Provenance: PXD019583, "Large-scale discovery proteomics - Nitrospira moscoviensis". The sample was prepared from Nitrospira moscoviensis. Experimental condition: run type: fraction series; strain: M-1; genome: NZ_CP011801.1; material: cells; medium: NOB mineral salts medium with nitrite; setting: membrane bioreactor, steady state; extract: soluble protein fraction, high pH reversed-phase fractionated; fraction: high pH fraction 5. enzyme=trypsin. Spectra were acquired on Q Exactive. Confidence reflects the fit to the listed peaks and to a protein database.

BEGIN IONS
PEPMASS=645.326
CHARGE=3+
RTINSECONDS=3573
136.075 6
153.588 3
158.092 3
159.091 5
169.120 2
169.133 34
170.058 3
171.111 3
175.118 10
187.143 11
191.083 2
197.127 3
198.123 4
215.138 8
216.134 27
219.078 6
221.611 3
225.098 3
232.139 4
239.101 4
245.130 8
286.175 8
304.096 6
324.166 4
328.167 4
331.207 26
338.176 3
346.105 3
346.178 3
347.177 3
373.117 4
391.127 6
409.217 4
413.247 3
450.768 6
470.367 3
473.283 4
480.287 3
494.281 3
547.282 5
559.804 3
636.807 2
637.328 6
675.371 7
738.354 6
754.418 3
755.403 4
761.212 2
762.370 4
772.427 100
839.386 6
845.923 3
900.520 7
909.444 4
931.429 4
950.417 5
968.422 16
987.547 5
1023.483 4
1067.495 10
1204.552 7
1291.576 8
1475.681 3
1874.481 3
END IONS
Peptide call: IMTIAISHVEYETDK[Formyl]R (fairly high)
Chemical formula: C84H136N22O28S
Backbone bonds with an ion: 11 of 15
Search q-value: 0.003
Source protein: Elongation factor Tu (tufB, A0A0K2G9S8)
Protein positions: 65-80
Observed mass: 1932.956 Da
Order not shown by the fragments: I1-M2, A5-I6, Y11-E12, T13-D14
Matched peaks:
ion	m/z
immonium Y	136.075
y1-NH3	158.092
y1	175.118
b2	245.130
int TIA	286.175
int SHV	324.166
b3-H2O	328.167
y2	331.207
b3	346.178
int AISH	409.217
y4	547.282
y12++	738.354
y6	839.386
y7-H2O	950.417
y7	968.422
y8	1067.495
y9	1204.552
y10	1291.576